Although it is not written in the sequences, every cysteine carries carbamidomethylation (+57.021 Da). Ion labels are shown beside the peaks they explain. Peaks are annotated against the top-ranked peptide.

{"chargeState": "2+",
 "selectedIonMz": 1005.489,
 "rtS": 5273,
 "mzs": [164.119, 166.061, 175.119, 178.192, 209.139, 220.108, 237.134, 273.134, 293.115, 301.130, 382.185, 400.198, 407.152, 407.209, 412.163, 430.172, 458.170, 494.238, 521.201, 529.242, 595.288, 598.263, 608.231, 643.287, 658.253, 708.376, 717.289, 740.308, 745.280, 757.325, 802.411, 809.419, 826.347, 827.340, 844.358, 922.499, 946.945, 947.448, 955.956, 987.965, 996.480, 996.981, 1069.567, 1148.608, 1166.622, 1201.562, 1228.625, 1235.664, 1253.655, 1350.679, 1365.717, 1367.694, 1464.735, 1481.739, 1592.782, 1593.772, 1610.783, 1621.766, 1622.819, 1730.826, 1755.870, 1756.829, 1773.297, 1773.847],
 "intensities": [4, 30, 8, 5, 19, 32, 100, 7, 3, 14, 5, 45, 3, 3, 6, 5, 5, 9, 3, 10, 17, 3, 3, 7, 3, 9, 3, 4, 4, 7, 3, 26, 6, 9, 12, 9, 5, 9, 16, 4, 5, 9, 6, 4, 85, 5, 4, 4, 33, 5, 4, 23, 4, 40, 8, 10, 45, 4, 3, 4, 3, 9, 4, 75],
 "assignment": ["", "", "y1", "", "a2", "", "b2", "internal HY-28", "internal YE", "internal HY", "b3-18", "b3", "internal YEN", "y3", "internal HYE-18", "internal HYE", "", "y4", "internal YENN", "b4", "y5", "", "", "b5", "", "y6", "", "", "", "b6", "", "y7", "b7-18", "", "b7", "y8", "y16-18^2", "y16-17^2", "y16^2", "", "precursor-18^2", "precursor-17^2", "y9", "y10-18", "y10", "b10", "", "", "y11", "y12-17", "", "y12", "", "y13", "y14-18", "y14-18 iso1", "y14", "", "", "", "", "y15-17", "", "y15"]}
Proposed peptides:
- VHYENNSPFLTITSMTR	0.99
Chemical formula: C88H136N24O28S; Theoretical neutral mass: 2008.9677 Da; Share of listed intensity explained: 83%; Cleavages seen: 15 of 16; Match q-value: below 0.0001; Taxon: Homo sapiens; Measured neutral mass: 2008.963 Da; Order not fixed by the main ion series: M15-T16

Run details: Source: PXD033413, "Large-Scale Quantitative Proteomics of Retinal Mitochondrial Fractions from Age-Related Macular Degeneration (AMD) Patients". The sample material stems from Homo sapiens. The sample: material: retinal pigment epithelium, organelle-enriched fraction; clinical group: early AMD (Minnesota Grading System stage 2). The protease used was trypsin. Instrument: Orbitrap Fusion Lumos.